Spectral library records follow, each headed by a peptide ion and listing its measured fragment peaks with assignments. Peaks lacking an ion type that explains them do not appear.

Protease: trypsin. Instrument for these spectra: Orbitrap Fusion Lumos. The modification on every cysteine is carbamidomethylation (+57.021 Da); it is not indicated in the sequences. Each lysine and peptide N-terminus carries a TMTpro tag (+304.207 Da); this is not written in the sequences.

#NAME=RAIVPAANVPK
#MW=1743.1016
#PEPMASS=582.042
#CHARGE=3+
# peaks
549.338:1000 b8 2+
548.373:884 y2
451.321:618 y1
492.319:358 b7 2+
305.214:348 cleaved tag
1097.675:270 b8
456.802:179 b6 2+
598.877:144 b9 2+
274.691:139 y2 2+
628.409:103 b3-NH3
Confidence: very strong, 98%

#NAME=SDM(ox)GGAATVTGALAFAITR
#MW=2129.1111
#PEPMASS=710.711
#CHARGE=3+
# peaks
1020.578:1000 y10
919.535:802 y9
768.346:504 b5
678.391:480 y6
120.080:439 immonium F
791.478:422 y7
910.426:403 b7
839.383:337 b6
1119.657:251 y11
305.214:240 cleaved tag
607.355:234 y5
1220.701:223 y12
Confidence: very strong, 99%